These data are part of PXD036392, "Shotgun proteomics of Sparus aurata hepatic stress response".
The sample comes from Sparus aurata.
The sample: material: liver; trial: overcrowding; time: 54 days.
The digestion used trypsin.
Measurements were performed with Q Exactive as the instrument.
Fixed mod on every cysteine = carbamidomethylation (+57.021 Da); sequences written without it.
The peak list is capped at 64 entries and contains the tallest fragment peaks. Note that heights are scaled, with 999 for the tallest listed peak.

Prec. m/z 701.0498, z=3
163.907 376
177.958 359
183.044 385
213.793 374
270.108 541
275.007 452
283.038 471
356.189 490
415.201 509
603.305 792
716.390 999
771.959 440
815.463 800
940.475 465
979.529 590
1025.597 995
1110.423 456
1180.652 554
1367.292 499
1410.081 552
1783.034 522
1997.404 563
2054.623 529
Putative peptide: KYPAM[Oxidation]VIQEPLVLTEPTR - toss-up
Precursor neutral mass: 2100.128 Da
Ions assigned: y6 at 716.390 | y9 at 1025.597 | y7 at 815.463 | y5 at 603.305 | internal PAM[Oxidation]V at 415.201 | y3-NH3 at 356.189